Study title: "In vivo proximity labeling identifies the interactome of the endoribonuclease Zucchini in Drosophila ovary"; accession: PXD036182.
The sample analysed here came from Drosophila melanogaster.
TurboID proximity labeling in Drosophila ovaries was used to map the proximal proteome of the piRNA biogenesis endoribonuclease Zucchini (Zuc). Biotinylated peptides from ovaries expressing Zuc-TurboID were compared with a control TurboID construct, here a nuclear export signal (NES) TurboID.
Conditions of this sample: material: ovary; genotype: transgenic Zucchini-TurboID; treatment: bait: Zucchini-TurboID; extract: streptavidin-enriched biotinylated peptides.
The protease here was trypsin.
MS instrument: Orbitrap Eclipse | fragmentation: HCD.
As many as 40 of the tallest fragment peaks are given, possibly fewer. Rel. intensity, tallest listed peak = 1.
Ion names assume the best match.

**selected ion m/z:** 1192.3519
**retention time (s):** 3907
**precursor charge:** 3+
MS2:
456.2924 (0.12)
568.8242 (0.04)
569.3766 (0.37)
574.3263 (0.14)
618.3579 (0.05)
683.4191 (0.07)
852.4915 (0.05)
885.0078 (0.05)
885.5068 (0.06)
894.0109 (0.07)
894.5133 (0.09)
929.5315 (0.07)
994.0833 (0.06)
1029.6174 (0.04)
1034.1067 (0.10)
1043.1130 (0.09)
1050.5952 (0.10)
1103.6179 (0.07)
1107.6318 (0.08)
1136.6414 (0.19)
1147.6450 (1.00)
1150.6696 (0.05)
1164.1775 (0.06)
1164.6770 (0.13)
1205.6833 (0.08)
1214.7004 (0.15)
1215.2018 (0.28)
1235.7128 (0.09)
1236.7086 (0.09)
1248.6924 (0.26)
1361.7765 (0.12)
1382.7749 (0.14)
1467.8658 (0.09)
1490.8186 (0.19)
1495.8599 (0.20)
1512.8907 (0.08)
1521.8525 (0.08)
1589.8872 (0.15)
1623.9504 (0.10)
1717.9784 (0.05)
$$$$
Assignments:
y4: 456.2924
b10^2+: 568.8242
y5: 569.3766
y11^2+: 574.3263
b11^2+: 618.3579
b6: 683.4191
y8: 852.4915
b15-18^2+: 885.0078
b15-17^2+: 885.5068
b15^2+: 894.0109
b15^2+ M+1: 894.5133
b16^2+: 929.5315
b18-18^2+: 1034.1067
b18^2+: 1043.1130
y10: 1050.5952
b19^2+: 1107.6318
b10: 1136.6414
y11: 1147.6450
b20^2+: 1164.1775
b20^2+ M+1: 1164.6770
b21^2+: 1214.7004
b21^2+ M+1: 1215.2018
b11: 1235.7128
b11 M+1: 1236.7086
y12: 1248.6924
y13: 1361.7765
b12: 1382.7749
a13: 1467.8658
y14: 1490.8186
b13: 1495.8599
y15: 1589.8872
b14: 1623.9504
y16: 1717.9784
Suggested sequence: LLTQARPQLDVFLKYAKVELTPPTPADIPAIR
Certainty: 0.99
PTMs: none | Elemental formula: C166H272N42O45 | Monoisotopic mass: 3574.0287 Da | Precursor error: +1.5 ppm | Explained intensity: 91% | Taxon: Drosophila melanogaster | Neutral mass: 3574.034 Da | Order not fixed by the main ion series: L1-R6, P7-D10, P23-T24, P25-D27, P29-R32